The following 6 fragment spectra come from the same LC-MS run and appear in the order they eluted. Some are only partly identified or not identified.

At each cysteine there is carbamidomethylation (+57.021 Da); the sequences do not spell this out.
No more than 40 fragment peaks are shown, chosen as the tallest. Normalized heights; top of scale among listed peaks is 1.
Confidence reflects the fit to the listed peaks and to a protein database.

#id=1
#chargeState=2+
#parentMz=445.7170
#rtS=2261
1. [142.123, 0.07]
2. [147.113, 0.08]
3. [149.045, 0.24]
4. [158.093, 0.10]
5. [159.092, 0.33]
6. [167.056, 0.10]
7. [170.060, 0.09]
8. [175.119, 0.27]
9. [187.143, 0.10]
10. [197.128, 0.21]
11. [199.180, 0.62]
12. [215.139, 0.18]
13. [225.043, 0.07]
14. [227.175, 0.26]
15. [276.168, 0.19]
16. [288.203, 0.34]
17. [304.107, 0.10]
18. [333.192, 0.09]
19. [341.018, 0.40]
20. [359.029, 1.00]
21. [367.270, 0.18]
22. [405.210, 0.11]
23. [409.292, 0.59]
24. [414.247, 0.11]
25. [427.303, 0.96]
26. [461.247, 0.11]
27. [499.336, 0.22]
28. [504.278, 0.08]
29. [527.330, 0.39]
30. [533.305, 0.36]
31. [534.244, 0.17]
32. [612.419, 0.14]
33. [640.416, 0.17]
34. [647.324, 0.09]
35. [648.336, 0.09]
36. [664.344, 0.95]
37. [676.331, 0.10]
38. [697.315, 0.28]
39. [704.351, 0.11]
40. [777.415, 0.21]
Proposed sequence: no confident match
A peptide near this m/z would explain some peaks: RISGLIYEETR (3+, m/z 446.25): y_1 = 175.12, y_2 = 276.17, y_3 = 405.21, b_4 = 414.25, b_5 = 527.33, b_6 = 640.42, y_5 = 697.32

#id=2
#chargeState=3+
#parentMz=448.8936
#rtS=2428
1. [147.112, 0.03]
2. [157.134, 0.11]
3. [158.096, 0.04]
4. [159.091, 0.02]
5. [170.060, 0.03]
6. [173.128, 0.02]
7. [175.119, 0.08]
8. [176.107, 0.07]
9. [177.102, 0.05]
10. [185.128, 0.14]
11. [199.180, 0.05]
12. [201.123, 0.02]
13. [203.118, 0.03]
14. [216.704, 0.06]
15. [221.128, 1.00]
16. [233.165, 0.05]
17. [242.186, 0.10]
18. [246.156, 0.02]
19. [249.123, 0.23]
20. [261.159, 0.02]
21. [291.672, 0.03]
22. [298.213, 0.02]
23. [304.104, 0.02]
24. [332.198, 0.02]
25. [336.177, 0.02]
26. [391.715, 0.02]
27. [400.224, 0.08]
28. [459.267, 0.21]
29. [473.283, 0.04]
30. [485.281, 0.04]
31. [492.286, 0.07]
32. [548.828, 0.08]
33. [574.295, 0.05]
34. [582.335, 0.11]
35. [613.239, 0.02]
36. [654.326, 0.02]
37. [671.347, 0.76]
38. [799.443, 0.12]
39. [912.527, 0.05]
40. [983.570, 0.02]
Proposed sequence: WGRDDIENIAR
Probability: 70%
Not ruled out: none in contention
What each peak is: y_1 = 175.12, y_4 = 473.28, Imm-W = 159.09, b_5-NH3 = 613.24, y_2 = 246.16

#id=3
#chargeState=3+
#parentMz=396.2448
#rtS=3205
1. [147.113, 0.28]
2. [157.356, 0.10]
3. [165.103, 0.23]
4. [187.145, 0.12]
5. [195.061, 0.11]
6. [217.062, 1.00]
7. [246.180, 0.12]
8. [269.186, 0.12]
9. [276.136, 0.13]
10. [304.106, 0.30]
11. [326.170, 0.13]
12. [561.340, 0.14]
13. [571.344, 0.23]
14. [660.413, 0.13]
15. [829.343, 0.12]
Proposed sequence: FQVLKPLDVK
Probability: 90%
Not ruled out: none in contention
Modified residues: none
Monoisotopic mass: 1185.7121 Da
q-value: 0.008
From protein: Trafficking protein particle complex subunit 13 (TRAPPC13, A7MB76)
Location: 166-175
What each peak is: y_1 = 147.11, y_5 = 571.34, PLD internal = 326.17, b_2 = 276.14, y_2 = 246.18

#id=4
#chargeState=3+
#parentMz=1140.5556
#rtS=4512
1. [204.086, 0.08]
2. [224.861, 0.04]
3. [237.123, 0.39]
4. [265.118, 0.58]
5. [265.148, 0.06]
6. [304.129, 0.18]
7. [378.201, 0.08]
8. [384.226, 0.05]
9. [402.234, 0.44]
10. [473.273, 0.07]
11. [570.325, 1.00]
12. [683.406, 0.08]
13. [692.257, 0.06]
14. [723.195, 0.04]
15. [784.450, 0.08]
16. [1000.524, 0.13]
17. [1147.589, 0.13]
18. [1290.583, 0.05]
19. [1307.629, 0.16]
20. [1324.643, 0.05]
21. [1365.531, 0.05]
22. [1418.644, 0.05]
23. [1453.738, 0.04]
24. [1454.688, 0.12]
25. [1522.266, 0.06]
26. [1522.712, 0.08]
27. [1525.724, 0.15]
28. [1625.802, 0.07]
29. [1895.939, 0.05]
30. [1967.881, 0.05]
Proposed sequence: no peptide assigned

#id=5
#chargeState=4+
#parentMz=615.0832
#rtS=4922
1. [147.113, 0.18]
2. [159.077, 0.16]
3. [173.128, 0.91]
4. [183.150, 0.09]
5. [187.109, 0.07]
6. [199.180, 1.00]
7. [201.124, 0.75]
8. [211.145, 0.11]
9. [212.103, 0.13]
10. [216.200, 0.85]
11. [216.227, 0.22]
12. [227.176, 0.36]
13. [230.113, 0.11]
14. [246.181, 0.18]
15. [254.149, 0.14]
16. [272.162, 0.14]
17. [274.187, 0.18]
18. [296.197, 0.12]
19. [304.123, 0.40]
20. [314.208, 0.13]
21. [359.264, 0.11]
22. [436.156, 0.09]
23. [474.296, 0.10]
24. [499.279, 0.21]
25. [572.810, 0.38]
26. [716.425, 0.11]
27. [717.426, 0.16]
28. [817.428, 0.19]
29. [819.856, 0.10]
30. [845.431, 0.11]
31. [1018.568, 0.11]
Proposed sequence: LLSLASALDDNKDGKVDIDDLVK
Probability: 90%
Not ruled out: none in contention
Modified residues: none
Monoisotopic mass: 2456.3010 Da
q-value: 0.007
From protein: Mitochondrial proton/calcium exchanger protein (LETM1, Q0VCA3)
Location: 661-683
What each peak is: a_2 = 199.18, b_2 = 227.18, y_7 = 817.43, y_2 = 246.18, y_1 = 147.11, SLA-H2O internal = 254.15, SLA internal = 272.16, b_3 = 314.21, ASA-H2O internal = 212.10, b_3-H2O = 296.20, y_3 = 359.26, ASA internal = 230.11, y_4 = 474.30

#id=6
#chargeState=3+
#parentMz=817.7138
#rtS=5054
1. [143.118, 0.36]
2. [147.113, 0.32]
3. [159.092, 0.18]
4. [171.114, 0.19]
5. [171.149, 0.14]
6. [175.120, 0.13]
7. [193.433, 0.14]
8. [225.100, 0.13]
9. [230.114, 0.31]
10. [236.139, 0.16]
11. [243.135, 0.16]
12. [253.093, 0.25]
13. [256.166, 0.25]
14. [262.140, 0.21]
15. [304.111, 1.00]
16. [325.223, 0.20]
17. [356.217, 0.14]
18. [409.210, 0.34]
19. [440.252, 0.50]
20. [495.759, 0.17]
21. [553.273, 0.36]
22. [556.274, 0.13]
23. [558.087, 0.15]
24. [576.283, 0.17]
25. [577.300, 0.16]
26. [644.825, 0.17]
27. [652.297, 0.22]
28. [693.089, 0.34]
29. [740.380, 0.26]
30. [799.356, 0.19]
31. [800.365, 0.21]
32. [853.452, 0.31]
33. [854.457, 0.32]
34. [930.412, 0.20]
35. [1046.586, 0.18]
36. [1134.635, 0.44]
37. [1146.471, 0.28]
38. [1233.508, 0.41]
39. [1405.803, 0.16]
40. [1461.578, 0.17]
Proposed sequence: EIVEESDIM[+15.9949]LKEGYENFFDK
Probability: 85%
Not ruled out: none in contention
Modified residues: oxidation on M9
Monoisotopic mass: 2450.1199 Da
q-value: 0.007
What each peak is: y_3 = 409.21, y_1 = 147.11, y_2 = 262.14, y_6 = 799.36, b_2 = 243.14, y_4 = 556.27

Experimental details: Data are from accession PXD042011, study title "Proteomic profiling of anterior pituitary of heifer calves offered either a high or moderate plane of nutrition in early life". Sample origin: Bos taurus. Experimental condition: material: anterior pituitary; time: 21 weeks of age. Proteins were cut into peptides with trypsin. Acquired on Q Exactive HF with HCD.